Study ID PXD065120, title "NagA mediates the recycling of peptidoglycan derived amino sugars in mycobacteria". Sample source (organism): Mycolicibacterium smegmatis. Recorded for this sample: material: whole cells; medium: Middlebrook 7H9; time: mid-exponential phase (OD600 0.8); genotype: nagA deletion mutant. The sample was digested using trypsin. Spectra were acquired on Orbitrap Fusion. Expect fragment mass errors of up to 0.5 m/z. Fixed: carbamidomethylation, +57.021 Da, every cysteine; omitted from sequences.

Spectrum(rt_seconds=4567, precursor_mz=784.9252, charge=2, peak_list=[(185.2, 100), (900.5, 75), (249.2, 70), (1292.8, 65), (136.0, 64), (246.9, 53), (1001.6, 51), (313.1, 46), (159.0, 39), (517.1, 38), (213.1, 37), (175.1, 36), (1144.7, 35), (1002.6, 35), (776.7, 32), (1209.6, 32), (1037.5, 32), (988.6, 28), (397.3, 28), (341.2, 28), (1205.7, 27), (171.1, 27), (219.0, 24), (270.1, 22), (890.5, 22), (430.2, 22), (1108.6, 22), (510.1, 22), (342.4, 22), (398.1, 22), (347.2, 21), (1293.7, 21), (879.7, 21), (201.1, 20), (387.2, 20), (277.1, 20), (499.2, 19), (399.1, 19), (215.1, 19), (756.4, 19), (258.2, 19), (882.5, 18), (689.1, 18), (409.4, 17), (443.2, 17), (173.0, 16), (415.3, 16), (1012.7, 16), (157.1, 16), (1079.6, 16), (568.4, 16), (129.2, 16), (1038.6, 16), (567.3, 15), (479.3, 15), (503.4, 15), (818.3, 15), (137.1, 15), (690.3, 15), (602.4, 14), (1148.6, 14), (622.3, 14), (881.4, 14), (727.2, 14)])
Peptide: YLSGFTGSNAALLVR
Match probability: 0.99
PTMs: none
Calculated monoisotopic mass: 1567.8358 Da
Mass error: +0.0 ppm
Backbone bonds with an ion: 8 of 14
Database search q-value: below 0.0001
Residues whose order the peaks leave open: Y1-L2, G7-S8, N9-L12, L13-V14
Peaks accounted for:
y1-H2O: 157.1
y1: 175.1
a2: 249.2
b2: 277.1
y3: 387.2
b5: 568.4
y7: 756.4
y9: 900.5
y10: 1001.6
y10 isotope: 1002.6
y11: 1148.6
y12: 1205.7
y13: 1292.8
y13 isotope: 1293.7